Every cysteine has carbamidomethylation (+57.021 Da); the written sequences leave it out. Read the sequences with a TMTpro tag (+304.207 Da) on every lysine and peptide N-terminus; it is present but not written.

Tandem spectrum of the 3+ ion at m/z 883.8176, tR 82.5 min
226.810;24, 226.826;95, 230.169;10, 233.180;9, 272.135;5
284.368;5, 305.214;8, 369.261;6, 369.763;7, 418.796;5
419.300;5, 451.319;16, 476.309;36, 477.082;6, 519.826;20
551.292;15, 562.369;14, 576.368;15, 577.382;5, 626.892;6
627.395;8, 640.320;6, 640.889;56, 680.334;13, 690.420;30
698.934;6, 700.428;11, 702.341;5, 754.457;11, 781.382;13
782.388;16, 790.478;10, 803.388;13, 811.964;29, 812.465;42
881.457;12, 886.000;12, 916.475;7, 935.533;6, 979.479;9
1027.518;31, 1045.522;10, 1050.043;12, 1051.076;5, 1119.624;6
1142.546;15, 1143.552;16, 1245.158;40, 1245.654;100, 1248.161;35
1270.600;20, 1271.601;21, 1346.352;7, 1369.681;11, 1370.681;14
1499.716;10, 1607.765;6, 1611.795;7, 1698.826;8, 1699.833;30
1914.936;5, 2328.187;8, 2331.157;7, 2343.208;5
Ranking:
- KVDSLEVQDFVTEVYNR (almost certain, 99%)
Formula: C106[13C]14H191N25[15N]4O37 | Calculated monoisotopic mass: 2648.4307 Da | Precursor error: +0.1 ppm | Share of listed intensity explained: 43% | Bonds covered: 12 of 16 | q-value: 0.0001 | Observed mass: 2648.431 Da | Stretches of unproven order: F10-V11, V14-R17
Peak annotations: 640.889 b6²⁺; 812.465 b9²⁺ 13C; 476.309 b3²⁺; 1027.518 y8; 690.420 b7²⁺; 811.964 b9²⁺; 1271.601 y10 13C; 1270.600 y10; 519.826 b4²⁺; 1143.552 y9 13C; 576.368 b5²⁺; 551.292 y4; 1142.546 y9; 1370.681 y11 13C; 781.382 y6; 680.334 y5; 754.457 b8²⁺; 1369.681 y11; 1698.826 y14; 305.214 whole tag; 1611.795 y13; 369.261 b1²⁺; 272.135 y2-NH3; 419.300 b2²⁺ 13C; 418.796 b2²⁺

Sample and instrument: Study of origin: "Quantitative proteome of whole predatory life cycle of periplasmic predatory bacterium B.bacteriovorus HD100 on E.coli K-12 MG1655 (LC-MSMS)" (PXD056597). Source species: Bdellovibrio bacteriovorus HD100. Conditions of this sample: strain: HD100 and K-12 MG1655; material: cell pellet; genotype: wild type; medium: Ca/HEPES buffer. Proteins were cut into peptides with trypsin. The instrument used was Orbitrap Fusion Lumos.